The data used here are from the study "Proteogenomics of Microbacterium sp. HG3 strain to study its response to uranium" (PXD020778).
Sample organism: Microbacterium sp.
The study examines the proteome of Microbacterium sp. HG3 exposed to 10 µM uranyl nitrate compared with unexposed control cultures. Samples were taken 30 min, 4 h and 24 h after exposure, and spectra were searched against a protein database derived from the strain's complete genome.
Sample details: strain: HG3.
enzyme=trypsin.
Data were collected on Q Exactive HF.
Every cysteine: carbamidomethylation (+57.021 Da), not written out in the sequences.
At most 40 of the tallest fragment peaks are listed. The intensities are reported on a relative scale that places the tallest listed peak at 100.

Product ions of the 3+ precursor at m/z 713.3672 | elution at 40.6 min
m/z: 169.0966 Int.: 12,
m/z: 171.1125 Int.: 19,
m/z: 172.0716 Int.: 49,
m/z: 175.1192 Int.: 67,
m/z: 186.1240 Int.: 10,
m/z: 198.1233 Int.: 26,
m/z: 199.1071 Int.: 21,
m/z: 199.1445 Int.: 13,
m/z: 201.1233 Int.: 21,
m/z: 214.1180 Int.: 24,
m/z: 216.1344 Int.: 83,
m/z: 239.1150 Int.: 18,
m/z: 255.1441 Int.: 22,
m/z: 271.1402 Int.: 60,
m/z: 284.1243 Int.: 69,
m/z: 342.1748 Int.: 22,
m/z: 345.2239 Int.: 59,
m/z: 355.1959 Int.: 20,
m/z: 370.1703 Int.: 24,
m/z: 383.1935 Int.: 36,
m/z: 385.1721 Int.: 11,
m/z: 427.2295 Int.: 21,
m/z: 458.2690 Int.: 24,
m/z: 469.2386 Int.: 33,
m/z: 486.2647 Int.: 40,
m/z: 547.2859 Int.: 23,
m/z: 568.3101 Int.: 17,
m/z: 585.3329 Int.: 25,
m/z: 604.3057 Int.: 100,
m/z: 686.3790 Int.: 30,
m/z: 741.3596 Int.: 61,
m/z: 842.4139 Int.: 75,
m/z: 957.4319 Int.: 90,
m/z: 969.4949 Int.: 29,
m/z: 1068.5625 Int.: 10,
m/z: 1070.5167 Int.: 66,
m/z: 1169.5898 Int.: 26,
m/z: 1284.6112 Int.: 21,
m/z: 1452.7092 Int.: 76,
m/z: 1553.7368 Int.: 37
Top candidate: SKGNVVTPADVLDTHGSDAVR
Match probability: 99%
Molecular formula: C89H148N28O33 | Theoretical neutral mass: 2137.0764 Da | Observed mass: 2137.080 Da
Peak identities: y1 175.1192; y3 345.2239; y5 547.2859; y6 604.3057; y7 741.3596; y8 842.4139; y9 957.4319; y10 1070.5167; y11 1169.5898; y12 1284.6112; y14 1452.7092; y15 1553.7368; b2 216.1344; b5 486.2647; b6 585.3329; b7 686.3790; b10 969.4949; b11 1068.5625; b2-H2O 198.1233; b2-NH3 199.1071; b3-H2O 255.1441; b4-NH3 370.1703; b5-NH3 469.2386; b6-NH3 568.3101; a5 458.2690; internal-PA 169.0966; internal-AV 171.1125; internal-GN 172.0716; internal-KG 186.1240; internal-VV 199.1445; internal-VT 201.1233; internal-NV 214.1180; internal-TH 239.1150; internal-GNV 271.1402; internal-PAD 284.1243; internal-PADV 383.1935; internal-TPAD 385.1721